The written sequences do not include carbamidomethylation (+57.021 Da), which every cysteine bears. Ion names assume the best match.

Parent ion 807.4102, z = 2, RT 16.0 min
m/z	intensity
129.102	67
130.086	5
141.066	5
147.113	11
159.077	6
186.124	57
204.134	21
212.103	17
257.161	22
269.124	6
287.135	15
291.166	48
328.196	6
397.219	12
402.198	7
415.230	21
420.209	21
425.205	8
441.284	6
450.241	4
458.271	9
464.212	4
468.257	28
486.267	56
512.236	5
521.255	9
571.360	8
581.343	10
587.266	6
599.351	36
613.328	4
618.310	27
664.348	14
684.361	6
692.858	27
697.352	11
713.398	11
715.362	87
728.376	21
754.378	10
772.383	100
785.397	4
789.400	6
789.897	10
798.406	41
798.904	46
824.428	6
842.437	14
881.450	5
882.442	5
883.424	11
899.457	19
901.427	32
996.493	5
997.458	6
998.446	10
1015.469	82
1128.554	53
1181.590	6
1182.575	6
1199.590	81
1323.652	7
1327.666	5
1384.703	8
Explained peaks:
- 147.11: y1 +K
- 204.13: y2 +G
- 291.17: y3 +S
- 420.21: y4 +E
- 521.26: y5 +T
- 618.31: y6 +P
- 715.36: y7 +P
- 772.38: y8 +G
- 901.43: y9 +E
- 1015.47: y10 +N
- 1128.55: y11 +I
- 1199.59: y12 +A
- 664.35: y13^2 +K
- 1384.70: y14 +G
- 692.86: y14^2
- 728.38: y15^2 +A
- 159.08: b2 +GT
- 287.14: b4 +AG
- 415.23: b5 +K
- 486.27: b6 +A
- 599.35: b7 +I
- 713.40: b8 +N
- 842.44: b9 +E
- 899.46: b10 +G
- 1323.65: b14
- 129.10: y1-H2O
- 130.09: y1-NH3
- 186.12: y2-H2O
- 402.20: y4-H2O
- 697.35: y7-H2O
- 754.38: y8-H2O
- 883.42: y9-H2O
- 997.46: y10-H2O
- 998.45: y10-NH3
- 1181.59: y12-H2O
- 141.07: b2-H2O
- 212.10: b3-H2O
- 269.12: b4-H2O
- 397.22: b5-H2O
- 468.26: b6-H2O
- 581.34: b7-H2O
- 824.43: b9-H2O
- 881.45: b10-H2O
- 458.27: a6
- 571.36: a7
- 798.41: p-H2O^2
- 798.90: p-NH3^2
- 257.16: AGK internal
- 328.20: AGKA internal
- 425.21: PPTE internal
- 512.24: PPTES internal
Putative peptide: GTAGKAINEGPPTESGK
Estimated confidence: 99%
PTMs: none; Formula: C67H112N20O26; Monoisotopic mass: 1612.8057 Da; Matched intensity: 95%; Neutral mass: 1612.806 Da; Residues whose order the peaks leave open: G1-T2

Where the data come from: Experimental condition: run type: standard. How were the ions fragmented? By HCD. The sample consists of synthetic peptides.